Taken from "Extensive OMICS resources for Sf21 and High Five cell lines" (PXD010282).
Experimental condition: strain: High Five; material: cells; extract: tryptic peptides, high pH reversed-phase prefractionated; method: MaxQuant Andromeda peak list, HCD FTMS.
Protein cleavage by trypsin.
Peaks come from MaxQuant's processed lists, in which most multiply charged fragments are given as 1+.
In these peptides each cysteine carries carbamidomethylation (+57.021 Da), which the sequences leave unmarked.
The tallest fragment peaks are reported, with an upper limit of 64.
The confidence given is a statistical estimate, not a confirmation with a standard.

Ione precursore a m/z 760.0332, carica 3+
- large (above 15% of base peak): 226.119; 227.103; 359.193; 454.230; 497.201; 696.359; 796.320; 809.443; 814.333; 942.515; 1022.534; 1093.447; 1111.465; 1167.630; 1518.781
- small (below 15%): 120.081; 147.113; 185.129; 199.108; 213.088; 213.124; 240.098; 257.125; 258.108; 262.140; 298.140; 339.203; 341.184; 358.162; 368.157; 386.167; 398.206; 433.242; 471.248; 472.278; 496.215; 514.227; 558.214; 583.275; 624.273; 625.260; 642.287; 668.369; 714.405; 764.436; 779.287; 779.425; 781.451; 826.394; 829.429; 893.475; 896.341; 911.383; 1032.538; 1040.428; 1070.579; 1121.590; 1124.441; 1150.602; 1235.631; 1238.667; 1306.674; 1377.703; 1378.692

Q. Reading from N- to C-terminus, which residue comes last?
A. Lysine, written K.

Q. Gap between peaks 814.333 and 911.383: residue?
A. Gap: 97.050 | Match: proline (P) | Residue mass: 97.053

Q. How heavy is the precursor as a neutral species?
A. 2277.078 Da, the result of (m/z minus 1.00728) times 3.

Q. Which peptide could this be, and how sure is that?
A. QQQEQGDPEAPQLDELIPDK, 99%

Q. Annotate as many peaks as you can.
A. 359.19 = y3, 1167.63 = y10, 796.32 = b7-H2O, 814.33 = b7, 696.36 = int(PQLDEL), 227.10 = int(PE), 226.12 = int(PQ), 1111.47 = b10, 454.23 = int(PQLD), 942.52 = y8, 1093.45 = b10-H2O, 497.20 = b4-NH3, 829.43 = y7, 298.14 = int(PEA), 368.16 = b3-NH3, 583.28 = int(PQLDE), 262.14 = y2, 472.28 = y4, 339.20 = int(PQL), 1040.43 = b9, 147.11 = y1, 1238.67 = y11, 199.11 = int(PE-CO), 358.16 = int(LDE), 240.10 = b2-NH3, 1070.58 = y9, 514.23 = b4, 257.13 = b2, 258.11 = int(QE), 213.09 = int(DP), 471.25 = int(LDEL), 625.26 = b5-NH3, 642.29 = b5, 341.18 = y3-H2O, 1150.60 = y10-NH3, 714.41 = y6, 911.38 = b8, 624.27 = b5-H2O, 496.22 = b4-H2O, 386.17 = int(QQE)

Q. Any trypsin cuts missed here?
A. Count: 0.

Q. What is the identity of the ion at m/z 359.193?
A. The peak at m/z 359.193 is y3: the last 3 residues (PDK), charge 1+.

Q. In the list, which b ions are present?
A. b2, b4, b5, b7, b8, b9 and b10.